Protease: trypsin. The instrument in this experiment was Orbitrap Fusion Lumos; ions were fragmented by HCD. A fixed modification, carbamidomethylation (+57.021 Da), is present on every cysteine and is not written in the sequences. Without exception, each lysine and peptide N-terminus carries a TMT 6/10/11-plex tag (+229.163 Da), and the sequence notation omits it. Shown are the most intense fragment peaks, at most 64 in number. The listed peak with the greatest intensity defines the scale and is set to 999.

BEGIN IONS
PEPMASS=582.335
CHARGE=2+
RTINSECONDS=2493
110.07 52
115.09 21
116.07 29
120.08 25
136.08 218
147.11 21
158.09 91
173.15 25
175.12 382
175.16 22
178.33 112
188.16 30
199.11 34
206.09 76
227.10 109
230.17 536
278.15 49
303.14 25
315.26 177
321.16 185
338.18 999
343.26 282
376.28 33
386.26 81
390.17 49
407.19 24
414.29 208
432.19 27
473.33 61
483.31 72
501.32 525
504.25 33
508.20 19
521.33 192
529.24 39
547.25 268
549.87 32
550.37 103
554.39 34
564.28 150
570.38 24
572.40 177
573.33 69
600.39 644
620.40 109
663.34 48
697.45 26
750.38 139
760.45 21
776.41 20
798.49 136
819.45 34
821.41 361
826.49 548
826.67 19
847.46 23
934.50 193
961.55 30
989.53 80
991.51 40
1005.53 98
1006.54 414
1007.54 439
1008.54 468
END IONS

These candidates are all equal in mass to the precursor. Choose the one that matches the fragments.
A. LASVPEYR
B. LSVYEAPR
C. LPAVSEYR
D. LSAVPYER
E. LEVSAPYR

Option: A; peptide: LASVPEYR. The b and y ion matches total 12 for A, 3 for B, 6 for C, 8 for D and 5 for E.

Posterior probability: 99%
Peak assignments:
136.08	imm Y
158.09	y1-NH3
175.12	y1
199.11	int. PE-CO
227.10	int. PE
230.17	whole tag
315.26	a1
321.16	y2-NH3
338.18	y2
343.26	b1
390.17	int. PEY
414.29	b2
473.33	a3
483.31	b3-H2O
501.32	b3
547.25	y4-NH3
564.28	y4
572.40	a4
573.33	prec-H2O^2
600.39	b4
663.34	y5
697.45	b5
750.38	y6
798.49	a6
821.41	y7
826.49	b6